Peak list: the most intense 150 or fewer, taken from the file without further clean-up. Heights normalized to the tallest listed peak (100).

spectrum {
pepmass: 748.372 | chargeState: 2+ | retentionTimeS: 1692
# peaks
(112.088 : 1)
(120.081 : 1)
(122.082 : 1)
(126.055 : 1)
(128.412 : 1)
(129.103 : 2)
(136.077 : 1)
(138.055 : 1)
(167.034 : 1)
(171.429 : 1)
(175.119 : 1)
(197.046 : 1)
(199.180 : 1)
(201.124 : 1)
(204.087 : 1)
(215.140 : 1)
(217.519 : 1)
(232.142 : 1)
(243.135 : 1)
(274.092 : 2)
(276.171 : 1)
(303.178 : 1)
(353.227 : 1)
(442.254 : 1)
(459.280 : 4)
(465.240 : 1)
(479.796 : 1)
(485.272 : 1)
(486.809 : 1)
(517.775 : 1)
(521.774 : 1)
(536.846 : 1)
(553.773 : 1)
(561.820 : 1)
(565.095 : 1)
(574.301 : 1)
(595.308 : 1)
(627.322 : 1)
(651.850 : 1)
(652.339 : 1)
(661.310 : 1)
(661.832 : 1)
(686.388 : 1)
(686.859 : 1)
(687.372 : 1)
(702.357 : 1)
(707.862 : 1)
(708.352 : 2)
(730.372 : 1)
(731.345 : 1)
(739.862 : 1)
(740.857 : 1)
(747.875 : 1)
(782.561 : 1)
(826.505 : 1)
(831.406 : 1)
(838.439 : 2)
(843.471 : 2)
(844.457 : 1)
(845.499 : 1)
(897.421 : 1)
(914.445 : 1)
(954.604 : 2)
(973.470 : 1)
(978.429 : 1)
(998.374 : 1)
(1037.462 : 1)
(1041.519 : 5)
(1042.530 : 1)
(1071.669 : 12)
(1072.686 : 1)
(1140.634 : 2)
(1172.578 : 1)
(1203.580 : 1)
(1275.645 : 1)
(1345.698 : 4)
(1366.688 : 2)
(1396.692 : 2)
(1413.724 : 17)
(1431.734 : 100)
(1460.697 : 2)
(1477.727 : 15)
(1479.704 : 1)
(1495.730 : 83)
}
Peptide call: EIFKM[+15.9949]EQDARGR (90%)
Modified residues: oxidation on M5
Residues the ladder does not order: A9-R10
Matched peaks:
ion	m/z
precursor	1495.730
y4	459.280
y11	1366.688
a2	215.140
y6	702.357
b2	243.135
y1	175.119
b8	1037.462
y4-NH3	442.254
imm(F)	120.081
y8-CH4SO	914.445
y9-CH4SO^2	521.774
y9^2	553.773
y5	574.301
y7	831.406
b6-CH4SO	730.372
y8	978.429
imm(R-NH3)	112.088
y2	232.142
b11^2	661.310
precursor-NH3^2	739.862

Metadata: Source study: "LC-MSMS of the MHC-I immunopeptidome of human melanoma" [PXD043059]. Sample source (organism): Homo sapiens. Sample details: extract: MHC class I immunoprecipitated peptides. Protease digestion: not performed. What were the spectra measured on? orbitrap.